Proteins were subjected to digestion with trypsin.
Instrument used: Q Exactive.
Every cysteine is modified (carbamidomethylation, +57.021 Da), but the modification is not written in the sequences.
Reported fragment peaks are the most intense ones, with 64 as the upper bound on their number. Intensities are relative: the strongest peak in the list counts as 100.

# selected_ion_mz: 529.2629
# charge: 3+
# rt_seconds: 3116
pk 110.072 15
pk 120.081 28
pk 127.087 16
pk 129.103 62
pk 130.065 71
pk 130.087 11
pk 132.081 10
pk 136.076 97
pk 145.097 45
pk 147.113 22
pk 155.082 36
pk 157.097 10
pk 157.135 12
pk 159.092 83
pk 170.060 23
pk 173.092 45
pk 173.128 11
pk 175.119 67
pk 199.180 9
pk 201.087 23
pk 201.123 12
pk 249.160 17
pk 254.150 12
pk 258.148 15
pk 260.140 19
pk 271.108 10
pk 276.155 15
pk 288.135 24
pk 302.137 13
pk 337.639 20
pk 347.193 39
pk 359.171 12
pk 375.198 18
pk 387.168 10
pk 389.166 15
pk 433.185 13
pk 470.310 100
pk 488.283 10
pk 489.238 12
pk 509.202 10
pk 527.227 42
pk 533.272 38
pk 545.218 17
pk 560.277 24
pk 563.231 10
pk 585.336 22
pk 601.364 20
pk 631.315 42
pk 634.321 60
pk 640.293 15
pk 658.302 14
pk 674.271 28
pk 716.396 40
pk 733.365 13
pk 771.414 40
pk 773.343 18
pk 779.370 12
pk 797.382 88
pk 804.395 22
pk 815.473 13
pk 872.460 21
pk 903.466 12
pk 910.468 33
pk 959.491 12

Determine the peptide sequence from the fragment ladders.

Precursor at m/z 529.2629 and 3+, hence neutral mass 1584.767 Da.

y ladder from the C-terminus, baseline water + proton = 19.018:
y1 147.113: +128.095 = K
y2 276.155: +129.042 = E
y3 347.193: +71.038 = A
y4 533.272: +186.079 = W
y5 634.321: +101.049 = T
y6 797.382: +163.061 = Y
y7 910.468: +113.086 = L/I
Gap between the last y ion and the whole peptide (MH+): 675.31 = a gap, left open

The b series is read from the N-terminus and starts from a proton (1.007):
b2 173.092: +172.085 = tentatively A + T, order unknown
b3 302.137: +129.045 = E
b4 389.166: +87.029 = S
b6 563.231: +174.065 = tentatively S + S

From b 563.231, y 910.468 and the neutral mass: 113.08 = L/I

These singly charged ions give only part of the sequence: [gap 172.085]ES[gap 174.065]LLYTWAEK. L = Leu or Ile.

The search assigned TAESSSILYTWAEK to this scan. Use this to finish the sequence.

- TA: calculated 172.085, observed 172.085
- SS: calculated 174.064, observed 174.065
Calculated mass 1584.767 Da; observed 1584.767 Da.

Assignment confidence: near certain, 99%
Marked peaks: 136.076 imm Y; 797.382 y6; 159.092 imm W; 129.103 y1-H2O; 634.321 y5; 145.097 a2; 173.092 b2; 347.193 y3; 533.272 y4; 155.082 b2-H2O; 910.468 y7; 288.135 internal TW; 201.087 internal AE; 147.113 y1; 260.140 internal TW-CO; 545.218 b6-H2O; 276.155 y2; 258.148 y2-H2O; 389.166 b4; 658.302 b7-H2O; 302.137 b3; 779.370 y6-H2O; 359.171 internal TWA; 201.123 internal SI; 130.087 y1-NH3; 173.128 internal SI-CO; 387.168 internal WAE; 563.231 b6
Probably co-isolated: GVGVAELGASIAANAER (3+), giving 157.097 b2; 175.119 y1; 375.198 y3; 560.277 y5; 631.315 y6; 959.491 y10